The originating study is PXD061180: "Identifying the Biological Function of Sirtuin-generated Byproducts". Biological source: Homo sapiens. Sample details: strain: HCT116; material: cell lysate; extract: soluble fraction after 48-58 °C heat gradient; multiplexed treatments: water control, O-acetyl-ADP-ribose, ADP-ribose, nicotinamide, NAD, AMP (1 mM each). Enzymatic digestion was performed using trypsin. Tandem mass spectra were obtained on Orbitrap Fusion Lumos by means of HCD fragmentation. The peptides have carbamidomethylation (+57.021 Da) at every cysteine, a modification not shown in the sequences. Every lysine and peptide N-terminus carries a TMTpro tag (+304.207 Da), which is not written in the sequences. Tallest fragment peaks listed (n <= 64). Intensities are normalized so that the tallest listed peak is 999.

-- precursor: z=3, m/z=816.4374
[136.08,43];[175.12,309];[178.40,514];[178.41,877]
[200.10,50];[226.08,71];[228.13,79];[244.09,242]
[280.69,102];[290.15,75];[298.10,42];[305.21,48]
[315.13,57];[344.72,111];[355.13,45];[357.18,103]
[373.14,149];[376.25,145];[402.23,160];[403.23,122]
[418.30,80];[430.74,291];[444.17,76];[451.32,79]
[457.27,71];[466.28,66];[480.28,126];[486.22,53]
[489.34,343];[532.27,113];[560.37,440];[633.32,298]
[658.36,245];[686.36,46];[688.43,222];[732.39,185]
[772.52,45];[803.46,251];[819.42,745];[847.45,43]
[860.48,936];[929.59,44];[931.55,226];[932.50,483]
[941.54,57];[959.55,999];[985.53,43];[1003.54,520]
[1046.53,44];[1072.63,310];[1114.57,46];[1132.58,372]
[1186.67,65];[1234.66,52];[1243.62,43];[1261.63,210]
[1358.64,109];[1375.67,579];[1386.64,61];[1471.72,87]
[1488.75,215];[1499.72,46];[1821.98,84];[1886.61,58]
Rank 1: ALAQDGVINEEALSVTELDR [secure]
Chemical formula: C98[13C]7H176N26[15N]2O38; Precursor error: +1.1 ppm; Intensity explained: 74%; Bonds covered: 19 of 19; Observed mass: 2446.290 Da; Order taken from the database: none
Peaks accounted for:
y1	175.12
AQ internal	200.10
IN internal	228.13
QD internal	244.09
y2	290.15
whole tag	305.21
AQD internal	315.13
NEE-H2O internal	355.13
INE internal	357.18
NEE internal	373.14
b1	376.25
y3	403.23
NEEA internal	444.17
INEE internal	486.22
b2	489.34
y4	532.27
b3	560.37
y5	633.32
b4	688.43
y6	732.39
b5	803.46
y7	819.42
b6	860.48
a7	931.55
y8	932.50
b7-H2O	941.54
b7	959.55
y9-H2O	985.53
y9	1003.54
b8	1072.63
y10-H2O	1114.57
y10	1132.58
b9	1186.67
y11-H2O	1243.62
y11	1261.63
y12-NH3	1358.64
y12	1375.67
y13-NH3	1471.72
y13	1488.75